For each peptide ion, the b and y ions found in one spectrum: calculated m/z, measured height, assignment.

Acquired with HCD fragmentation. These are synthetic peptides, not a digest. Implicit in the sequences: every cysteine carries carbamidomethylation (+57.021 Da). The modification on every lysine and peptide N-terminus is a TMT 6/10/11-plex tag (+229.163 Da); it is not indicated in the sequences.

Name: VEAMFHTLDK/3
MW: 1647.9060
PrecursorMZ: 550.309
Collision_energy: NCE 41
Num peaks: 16
329.239 12 b1+
376.276 52 y1+
421.750 2 y5++
458.281 35 b2+
472.747 5 b6++
491.303 35 y2+
523.271 4 b7++
529.318 85 b3+
604.387 35 y3+
637.326 1 b9++
660.359 100 b4+
705.434 38 y4+
807.427 47 b5+
842.493 4 y5+
944.486 1 b6+
989.562 1 y6+

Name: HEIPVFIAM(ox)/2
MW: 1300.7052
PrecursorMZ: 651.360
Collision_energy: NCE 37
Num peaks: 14
166.053 37 y1+
237.090 41 y2+
350.174 3 y3+
353.708 23 b4++
367.229 12 b1+
403.242 19 b5++
476.776 3 b6++
496.272 54 b2+
609.356 100 b3+
706.409 8 b4+
805.477 38 b5+
952.545 29 b6+
1065.629 4 b7+
1136.667 1 b8+

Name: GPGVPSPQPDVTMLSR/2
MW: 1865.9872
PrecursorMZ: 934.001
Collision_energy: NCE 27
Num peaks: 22
175.119 7 y1+
262.151 2 y2+
287.192 15 b1+
375.235 2 y3+
441.266 8 b3+
506.276 1 y4+
540.334 100 b4+
572.295 3 y10++
607.323 3 y5+
637.387 1 b5+
664.337 5 y12++
706.392 28 y6+
724.419 12 b6+
790.909 14 y15++
918.471 9 y8+
949.530 12 b8+
1143.583 7 y10+
1161.610 10 b10+
1230.615 2 y11+
1260.679 2 b11+
1327.667 37 y12+
1580.810 3 y15+

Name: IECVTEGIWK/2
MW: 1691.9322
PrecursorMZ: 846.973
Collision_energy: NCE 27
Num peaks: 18
343.254 98 b1+
376.276 94 y1+
472.297 74 b2+
562.355 100 y2+
632.328 34 b3+
675.439 12 y3+
731.396 47 b4+
732.461 68 y4+
832.444 27 b5+
861.503 26 y5+
961.486 46 b6+
962.551 53 y6+
1018.508 19 b7+
1061.619 13 y7+
1131.592 36 b8+
1221.650 24 y8+
1317.671 10 b9+
1350.693 26 y9+

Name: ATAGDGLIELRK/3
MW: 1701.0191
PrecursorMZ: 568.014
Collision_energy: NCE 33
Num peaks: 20
266.692 1 y2++
301.207 12 b1+
323.234 54 y3++
376.276 16 y1+
387.755 3 y4++
402.255 5 b2+
444.297 2 y5++
473.292 4 b3+
500.839 1 y6++
529.350 100 y7++
586.864 2 y8++
615.374 4 y9++
645.341 38 b5+
650.893 5 y10++
663.883 4 b11++
701.417 13 y11++
702.362 13 b6+
815.446 18 b7+
928.530 3 b8+
1057.573 7 b9+

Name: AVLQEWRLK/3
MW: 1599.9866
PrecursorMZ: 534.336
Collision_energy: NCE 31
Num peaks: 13
301.207 4 b1+
323.234 1 y3++
376.276 12 y1+
400.276 7 b2+
416.274 100 y4++
489.360 15 y2+
513.360 9 b3+
556.824 9 b7++
601.366 3 y7++
613.366 2 b8++
641.418 9 b4+
650.901 5 y8++
770.461 34 b5+